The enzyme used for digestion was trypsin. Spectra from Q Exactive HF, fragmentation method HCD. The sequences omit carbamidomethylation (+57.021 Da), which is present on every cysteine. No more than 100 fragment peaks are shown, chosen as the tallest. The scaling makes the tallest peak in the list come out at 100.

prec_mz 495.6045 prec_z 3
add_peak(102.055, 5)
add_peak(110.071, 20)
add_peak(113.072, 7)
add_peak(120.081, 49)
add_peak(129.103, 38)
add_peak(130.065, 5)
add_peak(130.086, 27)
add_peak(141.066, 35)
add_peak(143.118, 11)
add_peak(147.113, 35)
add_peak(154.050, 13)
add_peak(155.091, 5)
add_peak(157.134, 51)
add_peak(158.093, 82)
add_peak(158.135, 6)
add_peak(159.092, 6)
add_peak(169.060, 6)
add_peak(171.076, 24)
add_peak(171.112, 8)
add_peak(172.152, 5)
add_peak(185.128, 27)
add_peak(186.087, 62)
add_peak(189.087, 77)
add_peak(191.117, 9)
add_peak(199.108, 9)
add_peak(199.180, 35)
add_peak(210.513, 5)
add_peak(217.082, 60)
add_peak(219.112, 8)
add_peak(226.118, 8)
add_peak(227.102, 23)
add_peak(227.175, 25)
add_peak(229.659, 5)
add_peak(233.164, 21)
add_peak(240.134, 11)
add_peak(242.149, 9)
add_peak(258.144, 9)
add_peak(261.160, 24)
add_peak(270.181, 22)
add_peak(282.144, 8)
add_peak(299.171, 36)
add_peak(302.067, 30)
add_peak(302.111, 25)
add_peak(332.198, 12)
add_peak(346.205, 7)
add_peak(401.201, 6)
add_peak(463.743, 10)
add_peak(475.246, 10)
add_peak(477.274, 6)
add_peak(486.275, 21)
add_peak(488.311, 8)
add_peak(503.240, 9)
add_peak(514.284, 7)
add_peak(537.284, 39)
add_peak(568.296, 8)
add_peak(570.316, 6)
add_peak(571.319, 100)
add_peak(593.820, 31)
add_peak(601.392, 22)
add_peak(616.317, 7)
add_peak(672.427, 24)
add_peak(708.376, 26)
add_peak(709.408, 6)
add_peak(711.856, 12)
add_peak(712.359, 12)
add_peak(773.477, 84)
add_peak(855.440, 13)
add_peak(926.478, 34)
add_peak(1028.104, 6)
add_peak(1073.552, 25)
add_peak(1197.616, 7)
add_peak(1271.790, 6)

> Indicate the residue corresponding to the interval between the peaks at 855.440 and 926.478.
The interval measures 71.038 and matches alanine (A), residue mass 71.037.

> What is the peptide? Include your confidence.
NAIIFAFHPQAQK, probability 99%

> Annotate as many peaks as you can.
* 110.071 = imm(H)
* 120.081 = imm(F)
* 129.103 = y1-H2O
* 130.086 = y1-NH3
* 147.113 = y1
* 158.093 = a2
* 169.060 = b2-NH3
* 186.087 = b2
* 258.144 = y2-NH3
* 282.144 = b3-NH3
* 299.171 = b3
* 332.198 = int(IFA)
* 346.205 = y3
* 463.743 = y8++
* 503.240 = int(FAFH)
* 537.284 = y9++
* 571.319 = y5
* 593.820 = y10++
* 708.376 = y6
* 855.440 = y7
* 926.478 = y8
* 1073.552 = y9